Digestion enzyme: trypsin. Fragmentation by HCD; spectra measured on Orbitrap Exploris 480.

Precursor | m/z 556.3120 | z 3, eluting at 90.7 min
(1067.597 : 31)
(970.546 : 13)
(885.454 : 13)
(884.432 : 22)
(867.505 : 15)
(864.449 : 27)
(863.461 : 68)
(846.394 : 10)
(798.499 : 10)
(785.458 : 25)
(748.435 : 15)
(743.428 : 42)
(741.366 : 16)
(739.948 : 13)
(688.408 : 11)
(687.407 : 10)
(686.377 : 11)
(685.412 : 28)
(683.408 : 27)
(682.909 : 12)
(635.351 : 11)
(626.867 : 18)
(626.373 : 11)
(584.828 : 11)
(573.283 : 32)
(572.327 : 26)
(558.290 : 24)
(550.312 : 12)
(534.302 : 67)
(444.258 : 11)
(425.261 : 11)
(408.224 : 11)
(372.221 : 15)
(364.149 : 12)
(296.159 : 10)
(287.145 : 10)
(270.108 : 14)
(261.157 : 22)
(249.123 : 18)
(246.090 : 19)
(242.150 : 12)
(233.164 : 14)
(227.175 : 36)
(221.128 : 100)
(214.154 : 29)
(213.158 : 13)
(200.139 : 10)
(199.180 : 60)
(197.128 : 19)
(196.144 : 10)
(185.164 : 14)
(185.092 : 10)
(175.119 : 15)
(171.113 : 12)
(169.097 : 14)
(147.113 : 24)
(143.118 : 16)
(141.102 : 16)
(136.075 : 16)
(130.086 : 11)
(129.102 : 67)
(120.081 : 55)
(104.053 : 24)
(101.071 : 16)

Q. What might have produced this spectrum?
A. QIAVSTPGDILFHIR (confidence 0.99)

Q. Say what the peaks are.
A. 101.071 = a_1 | 120.081 = immonium F | 175.119 = y_1 | 214.154 = a_2 | 242.150 = b_2 | 270.108 = int PGD | 296.159 = b_3-NH3 | 425.261 = y_3 | 534.302 = y_9++ | 550.312 = p-H2O+++ | 572.327 = y_4 | 584.828 = y_10++ | 685.412 = y_5 | 798.499 = y_6 | 970.546 = y_8 | 1067.597 = y_9
Probably mixed in: TFDLNLFNK, 2+, precursor 556.29. Ions: 147.113 = y_1 | 249.123 = b_2 | 261.157 = y_2 | 364.149 = b_3 | 408.224 = y_3 | 635.351 = y_5 | 748.435 = y_6 | 863.461 = y_7